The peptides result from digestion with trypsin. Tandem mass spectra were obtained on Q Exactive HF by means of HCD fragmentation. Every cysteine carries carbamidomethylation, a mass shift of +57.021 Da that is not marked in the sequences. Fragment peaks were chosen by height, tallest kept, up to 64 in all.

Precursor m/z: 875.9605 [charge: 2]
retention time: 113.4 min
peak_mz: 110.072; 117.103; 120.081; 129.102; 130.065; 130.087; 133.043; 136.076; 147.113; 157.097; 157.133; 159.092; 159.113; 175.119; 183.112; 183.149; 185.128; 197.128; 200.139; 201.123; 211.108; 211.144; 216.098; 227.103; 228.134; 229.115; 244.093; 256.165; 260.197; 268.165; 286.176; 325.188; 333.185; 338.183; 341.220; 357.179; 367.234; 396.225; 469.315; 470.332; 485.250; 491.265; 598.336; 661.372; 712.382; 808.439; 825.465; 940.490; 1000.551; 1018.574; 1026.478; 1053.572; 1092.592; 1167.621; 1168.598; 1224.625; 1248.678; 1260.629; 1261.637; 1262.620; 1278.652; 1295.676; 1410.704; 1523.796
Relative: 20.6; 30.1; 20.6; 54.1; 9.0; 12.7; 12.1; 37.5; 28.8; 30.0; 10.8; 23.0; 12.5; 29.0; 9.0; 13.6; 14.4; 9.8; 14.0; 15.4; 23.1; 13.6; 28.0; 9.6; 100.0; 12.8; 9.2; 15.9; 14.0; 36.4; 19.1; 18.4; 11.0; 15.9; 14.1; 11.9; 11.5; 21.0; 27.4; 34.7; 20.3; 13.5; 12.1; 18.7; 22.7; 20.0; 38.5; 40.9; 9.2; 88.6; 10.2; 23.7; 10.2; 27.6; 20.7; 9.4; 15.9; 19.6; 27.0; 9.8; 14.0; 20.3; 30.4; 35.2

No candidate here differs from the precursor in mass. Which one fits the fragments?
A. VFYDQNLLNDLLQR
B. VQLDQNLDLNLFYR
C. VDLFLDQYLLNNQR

(B)
Match counts for b and y ions: 1 for A, 14 for B and 2 for C.

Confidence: confident
Peaks accounted for:
- imm. F, 120.081
- imm. Y, 136.076
- y1, 175.119
- a2, 200.139
- b2-NH3, 211.108
- internal DQ-CO, 216.098
- b2, 228.134
- internal DQ, 244.093
- y2, 338.183
- b3, 341.220
- internal QLD, 357.179
- y3, 485.250
- y4, 598.336
- y5, 712.382
- y6-NH3, 808.439
- y6, 825.465
- y7, 940.490
- y8, 1053.572
- y9, 1167.621
- y10-NH3, 1278.652
- y10, 1295.676
- y11, 1410.704
- y12, 1523.796